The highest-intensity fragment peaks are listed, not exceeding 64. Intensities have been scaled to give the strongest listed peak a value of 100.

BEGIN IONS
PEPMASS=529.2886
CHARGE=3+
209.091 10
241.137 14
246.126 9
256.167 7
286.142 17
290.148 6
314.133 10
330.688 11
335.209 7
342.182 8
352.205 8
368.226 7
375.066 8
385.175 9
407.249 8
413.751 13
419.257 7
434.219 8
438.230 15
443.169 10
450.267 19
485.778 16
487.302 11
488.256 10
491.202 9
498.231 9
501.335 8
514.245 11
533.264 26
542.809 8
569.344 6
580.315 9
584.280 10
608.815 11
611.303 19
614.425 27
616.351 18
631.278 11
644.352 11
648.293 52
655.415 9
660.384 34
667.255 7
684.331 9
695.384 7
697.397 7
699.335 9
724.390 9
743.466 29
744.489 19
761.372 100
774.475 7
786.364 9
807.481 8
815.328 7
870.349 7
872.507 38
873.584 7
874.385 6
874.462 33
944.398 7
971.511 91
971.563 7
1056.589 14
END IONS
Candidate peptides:
#1 EKLPFPIIDDKDR (confidence 0.99)
Precursor error: -4.5 ppm | Species: Mus musculus | Observed mass: 1584.844 Da
Fragment assignments: 290.148: y(2), 533.264: y(4), 648.293: y(5), 761.372: y(6), 874.462: y(7), 971.511: y(8), 450.267: b(4)-H2O, 695.384: b(6)-NH3, 807.481: b(7)-H2O, 342.182: internal PFP

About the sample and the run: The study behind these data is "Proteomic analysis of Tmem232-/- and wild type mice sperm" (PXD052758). This sample is of Mus musculus origin. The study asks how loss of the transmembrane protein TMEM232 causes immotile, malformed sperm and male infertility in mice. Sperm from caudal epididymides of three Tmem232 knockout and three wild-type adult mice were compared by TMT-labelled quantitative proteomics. Sample details: material: sperm from caudal epididymis; time: 8 weeks old; multiplexed genotypes: Tmem232 knockout and wild type. The protease used was trypsin. MS/MS acquired on timsTOF Pro. Processing: isotope clusters collapsed and converted to charge 1; other peaks left as measured.